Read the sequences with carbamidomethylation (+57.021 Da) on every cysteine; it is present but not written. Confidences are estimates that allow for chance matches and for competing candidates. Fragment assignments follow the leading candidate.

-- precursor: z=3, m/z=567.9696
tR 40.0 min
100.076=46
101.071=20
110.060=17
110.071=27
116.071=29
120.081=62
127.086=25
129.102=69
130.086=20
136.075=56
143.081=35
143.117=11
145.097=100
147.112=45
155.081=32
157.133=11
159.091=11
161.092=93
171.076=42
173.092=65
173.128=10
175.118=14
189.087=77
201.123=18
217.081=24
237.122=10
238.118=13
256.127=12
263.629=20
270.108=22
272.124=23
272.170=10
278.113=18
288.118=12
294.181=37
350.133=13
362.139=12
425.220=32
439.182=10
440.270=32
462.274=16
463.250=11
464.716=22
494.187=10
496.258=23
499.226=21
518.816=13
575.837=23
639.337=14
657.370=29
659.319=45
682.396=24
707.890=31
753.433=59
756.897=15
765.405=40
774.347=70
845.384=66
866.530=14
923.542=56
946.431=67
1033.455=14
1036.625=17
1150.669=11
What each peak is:
imm H	110.071
y1-H2O	129.102
y1-NH3	130.086
imm Y	136.075
a2	145.097
y1	147.112
b2-H2O	155.081
b2	173.092
b3-H2O	270.108
b3	288.118
y3	440.270
y8(2+)	462.274
int. DTYN	494.187
y9(2+)	518.816
y10(2+)	575.837
y11(2+)	657.370
y5	682.396
y12(2+)	707.890
y6	753.433
y13-NH3(2+)	756.897
y13(2+)	765.405
y8	923.542
y9	1036.625
y10	1150.669
Proposed peptide: ATDTYNLGIALEHRK
Estimated confidence: near certain, 99%
Modified residues: none
Chemical formula: C74H120N22O24
Explained intensity: 42%
Protein match: EF-hand calcium-binding domain-containing protein 3 (EFCAB3, Q8N7B9)
Protein positions: 334-348
Taxon: Homo sapiens
Precursor neutral mass: 1700.887 Da
Residues whose order the peaks leave open: A1-T2, G8-I9, L11-E12, H13-R14

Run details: Species of origin: Homo sapiens. Conditions of this sample: material: ejaculated spermatozoa. Proteolysis: trypsin. Precursor fragmentation: HCD.